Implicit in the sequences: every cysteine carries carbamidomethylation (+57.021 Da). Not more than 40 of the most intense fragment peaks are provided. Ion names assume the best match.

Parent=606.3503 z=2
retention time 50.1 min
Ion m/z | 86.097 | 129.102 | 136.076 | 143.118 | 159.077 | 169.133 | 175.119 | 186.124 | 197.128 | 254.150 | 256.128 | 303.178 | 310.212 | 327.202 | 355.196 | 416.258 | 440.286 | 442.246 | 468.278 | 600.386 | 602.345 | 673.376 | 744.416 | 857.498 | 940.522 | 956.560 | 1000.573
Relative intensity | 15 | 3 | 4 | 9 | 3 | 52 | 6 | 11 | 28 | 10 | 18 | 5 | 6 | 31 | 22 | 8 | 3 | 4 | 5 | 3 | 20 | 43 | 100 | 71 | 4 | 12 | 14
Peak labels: 175.119 -> y1+ | 303.178 -> y3+ | 416.258 -> y4+ | 602.345 -> y5+ | 673.376 -> y6+ | 744.416 -> y7+ | 857.498 -> y8+ | 956.560 -> y9+ | 159.077 -> b2+ | 256.128 -> b3+ | 355.196 -> b4+ | 468.278 -> b5+ | 327.202 -> a4+ | 440.286 -> a5+ | 169.133 -> PV-CO internal | 197.128 -> PV internal | 254.150 -> GPV internal | 310.212 -> PVI internal | 442.246 -> IAAW internal | 86.097 -> imm L/I
Plausible peptides:
1) TGPVIAAWLAGR, 99%
PTMs: none
Calculated mass: 1210.6822 Da
Precursor error: +3.1 ppm
Matched intensity: 90%
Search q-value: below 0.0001
Protein's organism: Amycolatopsis mediterranei
Neutral mass: 1210.686 Da
Order not shown by the fragments: T1-G2, A10-G11

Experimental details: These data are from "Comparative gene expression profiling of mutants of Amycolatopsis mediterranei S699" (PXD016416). Material from Amycolatopsis mediterranei S699 was analysed. Experimental condition: material: cells. Digestion enzyme: trypsin. The mass spectrometer used for acquisition was Q Exactive.